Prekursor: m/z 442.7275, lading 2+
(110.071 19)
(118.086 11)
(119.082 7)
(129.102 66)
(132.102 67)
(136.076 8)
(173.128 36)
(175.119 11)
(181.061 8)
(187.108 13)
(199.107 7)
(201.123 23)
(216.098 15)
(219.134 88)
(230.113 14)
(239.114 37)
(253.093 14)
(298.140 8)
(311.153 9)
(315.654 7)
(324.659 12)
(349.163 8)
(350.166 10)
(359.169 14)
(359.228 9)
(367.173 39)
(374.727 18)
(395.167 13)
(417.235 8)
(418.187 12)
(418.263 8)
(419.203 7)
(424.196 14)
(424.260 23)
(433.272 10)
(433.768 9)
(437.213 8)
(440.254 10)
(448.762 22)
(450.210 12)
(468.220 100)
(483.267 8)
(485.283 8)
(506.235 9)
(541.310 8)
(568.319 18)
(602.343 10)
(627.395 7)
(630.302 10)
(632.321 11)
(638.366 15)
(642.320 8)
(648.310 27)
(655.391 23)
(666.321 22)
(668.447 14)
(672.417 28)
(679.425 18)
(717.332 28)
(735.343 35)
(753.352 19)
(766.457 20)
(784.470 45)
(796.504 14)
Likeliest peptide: TQHTPTSI - confident
Modifications: none | Elemental formula: C37H61N11O14 | Precursor error: +0.6 ppm | Matched intensity: 41% | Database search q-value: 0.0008 | Protein's organism: Homo sapiens | Residues whose order the peaks leave open: T1-Q2, P5-T6
Interpreted peaks: 110.071 is immonium H; 132.102 is y1; 201.123 is y2-H2O; 219.134 is y2; 230.113 is b2; 324.659 is b6-H2O 2+; 349.163 is b3-H2O; 367.173 is b3; 417.235 is y4; 437.213 is internal HTPT; 450.210 is b4-H2O; 468.220 is b4; 648.310 is b6-H2O; 666.321 is b6; 735.343 is b7-H2O; 753.352 is b7

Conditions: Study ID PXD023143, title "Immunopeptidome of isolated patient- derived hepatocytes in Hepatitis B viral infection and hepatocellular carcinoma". The analysed material came from Homo sapiens. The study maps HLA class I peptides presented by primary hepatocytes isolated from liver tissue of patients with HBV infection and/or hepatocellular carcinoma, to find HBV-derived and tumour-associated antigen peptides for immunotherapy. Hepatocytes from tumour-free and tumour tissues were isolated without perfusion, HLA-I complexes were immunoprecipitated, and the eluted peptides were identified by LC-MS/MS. Sample conditions: extract: HLA-I bound peptides (immunoprecipitation). No protease step here; the peptides were measured undigested. Recorded with HCD fragmentation (instrument: Orbitrap Fusion Lumos).